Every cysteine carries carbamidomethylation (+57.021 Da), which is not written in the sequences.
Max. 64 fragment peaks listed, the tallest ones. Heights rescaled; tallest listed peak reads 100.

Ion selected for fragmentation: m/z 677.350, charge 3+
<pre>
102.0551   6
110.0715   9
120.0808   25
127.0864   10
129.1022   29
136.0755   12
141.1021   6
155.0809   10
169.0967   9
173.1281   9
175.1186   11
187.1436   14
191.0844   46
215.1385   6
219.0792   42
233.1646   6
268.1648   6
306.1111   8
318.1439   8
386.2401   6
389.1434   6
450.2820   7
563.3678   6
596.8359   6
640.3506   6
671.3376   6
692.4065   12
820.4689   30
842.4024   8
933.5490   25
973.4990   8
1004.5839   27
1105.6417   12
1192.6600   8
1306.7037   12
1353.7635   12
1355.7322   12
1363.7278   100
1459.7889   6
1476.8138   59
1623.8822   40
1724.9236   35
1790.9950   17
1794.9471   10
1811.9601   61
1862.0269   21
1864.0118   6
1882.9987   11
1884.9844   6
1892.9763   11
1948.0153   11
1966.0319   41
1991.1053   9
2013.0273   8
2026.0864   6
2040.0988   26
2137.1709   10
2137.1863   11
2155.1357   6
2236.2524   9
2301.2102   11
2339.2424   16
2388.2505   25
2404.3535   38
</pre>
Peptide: MSSTFIGNSTAIQELFKR
How sure: 45%
Alternatives: M(ox)ASTFIGNSTAIQELFKR (40%)
The evidence is split between these peptides.
Observed mass: 2029.028 Da
Peak identities (best match): 175.1186 is y1 | 450.2820 is y3 | 563.3678 is y4 | 692.4065 is y5 | 820.4689 is y6 | 933.5490 is y7 | 1004.5839 is y8 | 1105.6417 is y9 | 1192.6600 is y10 | 596.8359 is y10++ | 1306.7037 is y11 | 1363.7278 is y12 | 1476.8138 is y13 | 1623.8822 is y14 | 1724.9236 is y15 | 1811.9601 is y16 | 219.0792 is b2 | 306.1111 is b3 | 1459.7889 is y13-NH3 | 1794.9471 is y16-NH3 | 389.1434 is b4-H2O | 191.0844 is a2 | 102.0551 is Imm-E | 120.0808 is Imm-F

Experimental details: The study's record names Homo sapiens and Mus musculus. Conditions of this sample: method: HCD, Orbitrap MS/MS peak list (MaxQuant). The proteins underwent trypsin digestion. Where isotope peaks gave a fragment's charge, it was converted to its singly charged m/z.